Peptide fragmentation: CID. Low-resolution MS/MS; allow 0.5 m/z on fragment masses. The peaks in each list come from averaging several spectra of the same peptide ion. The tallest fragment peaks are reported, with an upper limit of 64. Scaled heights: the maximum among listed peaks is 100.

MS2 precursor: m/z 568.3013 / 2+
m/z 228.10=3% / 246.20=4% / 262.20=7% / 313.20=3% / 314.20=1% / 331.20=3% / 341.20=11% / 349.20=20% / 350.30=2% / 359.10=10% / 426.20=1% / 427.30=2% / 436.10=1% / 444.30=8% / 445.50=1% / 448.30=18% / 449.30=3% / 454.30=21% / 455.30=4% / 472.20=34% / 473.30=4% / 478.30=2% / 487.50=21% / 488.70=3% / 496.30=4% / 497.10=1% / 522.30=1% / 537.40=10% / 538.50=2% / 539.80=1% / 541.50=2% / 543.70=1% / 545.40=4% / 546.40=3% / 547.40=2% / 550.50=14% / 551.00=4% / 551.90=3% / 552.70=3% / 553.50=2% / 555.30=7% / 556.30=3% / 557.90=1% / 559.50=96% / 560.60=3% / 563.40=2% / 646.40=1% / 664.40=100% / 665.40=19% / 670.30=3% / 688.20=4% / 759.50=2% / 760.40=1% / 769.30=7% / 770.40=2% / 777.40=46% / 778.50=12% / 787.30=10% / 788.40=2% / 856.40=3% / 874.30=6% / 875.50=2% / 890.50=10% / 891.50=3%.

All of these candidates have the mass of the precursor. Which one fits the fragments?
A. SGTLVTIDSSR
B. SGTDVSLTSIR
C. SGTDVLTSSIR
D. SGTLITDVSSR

(D)
Matched b and y ions by option: 11 for A, 5 for B, 5 for C and 15 for D.

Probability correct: 0.99
Fragment ions: 664.40: y6 | 559.50: precursor-H2O 2+ | 777.40: y7 | 472.20: b5 | 487.50: y9-H2O 2+ | 454.30: b5-H2O | 349.20: y3 | 665.40: y6 isotope | 448.30: y4 | 778.50: y7 isotope | 341.20: b4-H2O | 890.50: y8 | 787.30: b8 | 359.10: b4 | 444.30: a5 | 262.20: y2 | 769.30: b8-H2O | 555.30: b6-H2O | 874.30: b9 | 473.30: b5 isotope | 688.20: b7 | 246.20: b3 | 455.30: b5-H2O isotope | 496.30: y9 2+ | 556.30: b6-H2O isotope | 856.40: b9-H2O | 228.10: b3-H2O | 670.30: b7-H2O | 449.30: y4 isotope | 891.50: y8 isotope | 788.40: b8 isotope | 563.40: y5 | 350.30: y3 isotope | 770.40: b8-H2O isotope